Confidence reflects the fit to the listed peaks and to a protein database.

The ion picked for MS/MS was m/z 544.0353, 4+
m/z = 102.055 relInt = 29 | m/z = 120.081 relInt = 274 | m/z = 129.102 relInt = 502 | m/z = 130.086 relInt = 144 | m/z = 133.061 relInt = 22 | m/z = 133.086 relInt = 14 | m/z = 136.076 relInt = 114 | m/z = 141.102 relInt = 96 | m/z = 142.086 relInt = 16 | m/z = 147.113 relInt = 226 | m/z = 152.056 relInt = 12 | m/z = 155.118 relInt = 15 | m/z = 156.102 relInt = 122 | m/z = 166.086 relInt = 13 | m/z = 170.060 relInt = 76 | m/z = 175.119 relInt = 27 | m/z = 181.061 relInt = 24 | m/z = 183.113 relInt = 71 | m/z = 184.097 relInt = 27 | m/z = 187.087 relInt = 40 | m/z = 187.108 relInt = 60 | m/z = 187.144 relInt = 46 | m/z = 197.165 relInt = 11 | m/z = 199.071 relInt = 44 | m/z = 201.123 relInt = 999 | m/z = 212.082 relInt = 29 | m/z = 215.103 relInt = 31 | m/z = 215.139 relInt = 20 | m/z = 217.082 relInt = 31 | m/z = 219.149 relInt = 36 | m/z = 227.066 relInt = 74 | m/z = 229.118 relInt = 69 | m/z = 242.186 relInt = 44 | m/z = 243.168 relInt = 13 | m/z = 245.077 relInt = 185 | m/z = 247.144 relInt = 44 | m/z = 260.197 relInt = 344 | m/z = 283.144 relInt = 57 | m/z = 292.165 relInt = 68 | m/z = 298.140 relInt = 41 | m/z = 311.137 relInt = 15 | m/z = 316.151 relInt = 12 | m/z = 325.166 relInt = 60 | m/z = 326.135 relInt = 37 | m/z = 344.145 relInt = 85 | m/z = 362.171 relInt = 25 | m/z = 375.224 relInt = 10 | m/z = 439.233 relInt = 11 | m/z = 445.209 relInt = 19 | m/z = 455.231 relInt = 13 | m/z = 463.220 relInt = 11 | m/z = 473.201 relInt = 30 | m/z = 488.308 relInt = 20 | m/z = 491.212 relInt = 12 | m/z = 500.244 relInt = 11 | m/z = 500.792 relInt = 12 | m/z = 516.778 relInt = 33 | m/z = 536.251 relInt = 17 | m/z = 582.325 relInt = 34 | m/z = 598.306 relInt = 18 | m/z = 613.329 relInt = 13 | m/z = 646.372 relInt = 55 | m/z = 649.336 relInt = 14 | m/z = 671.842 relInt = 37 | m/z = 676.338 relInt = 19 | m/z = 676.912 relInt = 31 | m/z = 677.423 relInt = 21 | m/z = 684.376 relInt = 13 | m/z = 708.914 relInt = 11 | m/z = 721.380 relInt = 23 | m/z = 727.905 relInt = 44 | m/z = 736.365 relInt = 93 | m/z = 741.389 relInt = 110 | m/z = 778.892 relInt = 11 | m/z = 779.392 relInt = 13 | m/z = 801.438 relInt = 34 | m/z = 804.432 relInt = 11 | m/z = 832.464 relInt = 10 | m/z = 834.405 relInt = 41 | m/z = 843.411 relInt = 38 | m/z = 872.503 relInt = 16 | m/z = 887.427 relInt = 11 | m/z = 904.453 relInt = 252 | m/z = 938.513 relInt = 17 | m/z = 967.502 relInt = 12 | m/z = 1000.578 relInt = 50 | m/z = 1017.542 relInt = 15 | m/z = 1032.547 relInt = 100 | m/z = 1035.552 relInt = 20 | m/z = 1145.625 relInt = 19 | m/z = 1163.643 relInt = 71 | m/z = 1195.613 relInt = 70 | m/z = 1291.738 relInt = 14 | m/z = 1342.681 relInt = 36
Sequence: DIEDVFYKYGAIRDIDLK
Assignment confidence: secure, 98%
Modified residues: none | Molecular formula: C100H153N23O31 | Calculated monoisotopic mass: 2172.1103 Da | Mass error: +0.8 ppm | Intensity explained: 68% | Backbone bonds with an ion: 10 of 17 | Source protein: Serine/arginine-rich splicing factor 1 (SRSF1, Q07955) | Residues: 31-48 | Measured neutral mass: 2172.112 Da
What each peak is: E immonium = 102.055 | F immonium = 120.081 | y(1)-H2O+ = 129.102 | y(1)-NH3+ = 130.086 | Y immonium = 136.076 | y(1)+ = 147.113 | int(DV-CO) = 187.108 | a(2)+ = 201.123 | int(DV) = 215.103 | int(ED-CO) = 217.082 | int(VF-CO) = 219.149 | int(ED-H2O) = 227.066 | b(2)+ = 229.118 | y(2)-H2O+ = 242.186 | y(2)-NH3+ = 243.168 | int(ED) = 245.077 | int(VF) = 247.144 | y(2)+ = 260.197 | int(FY-CO) = 283.144 | int(YK) = 292.165 | int(FY) = 311.137 | int(EDV-H2O) = 326.135 | int(EDV) = 344.145 | int(DVF) = 362.171 | y(3)+ = 375.224 | int(FYK) = 439.233 | int(YKY) = 455.231 | y(4)+ = 488.308 | int(EDVF) = 491.212 | int(RDID) = 500.244 | y(9)++ = 500.792 | y(10)++ = 582.325 | y(11)++ = 646.372 | b(17)+++ = 676.338 | y(12)++ = 727.905 | y(13)++ = 801.438 | b(14)-H2O++ = 834.405 | b(14)++ = 843.411 | y(9)+ = 1000.578 | y(10)-H2O+ = 1145.625 | y(10)+ = 1163.643 | y(11)+ = 1291.738

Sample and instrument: The sample was prepared from Homo sapiens. The protein sample was treated with trypsin for digestion. Acquired with HCD fragmentation.